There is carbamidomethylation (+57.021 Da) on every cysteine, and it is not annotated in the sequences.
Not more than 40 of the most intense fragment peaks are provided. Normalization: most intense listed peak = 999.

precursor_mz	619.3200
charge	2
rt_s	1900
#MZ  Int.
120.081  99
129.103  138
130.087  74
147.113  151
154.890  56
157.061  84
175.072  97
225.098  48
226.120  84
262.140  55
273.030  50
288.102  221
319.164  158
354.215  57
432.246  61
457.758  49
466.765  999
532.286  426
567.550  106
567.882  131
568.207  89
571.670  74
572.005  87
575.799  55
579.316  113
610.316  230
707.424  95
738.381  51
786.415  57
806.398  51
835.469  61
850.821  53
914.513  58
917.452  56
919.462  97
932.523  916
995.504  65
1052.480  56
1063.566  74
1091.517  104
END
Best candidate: SSMPQKFLGDK (near certain, 99%)
Formula: C54H88N14O17S | Calculated mass: 1236.6173 Da | Bond coverage: 10 of 10 | Organism: Homo sapiens | Order not fixed by the main ion series: none
Peak identities:
ion	m/z
y_1	147.11
y_2	262.14
y_3	319.16
y_4	432.25
y_5	579.32
y_6^2+	354.22
y_7	835.47
y_8	932.52
y_8^2+	466.77
y_9	1063.57
y_9^2+	532.29
y_10^2+	575.80
b_2	175.07
b_7	806.40
b_8	919.46
b_10	1091.52
y_1-H2O	129.10
y_1-NH3	130.09
y_8-H2O	914.51
y_8-H2O^2+	457.76
b_2-H2O	157.06
b_3-H2O	288.10
precursor-H2O^2+	610.32
int PQ	226.12
imm F	120.08

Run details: organism=Homo sapiens. Proteins were proteolysed with trypsin. Fragmentation method: HCD.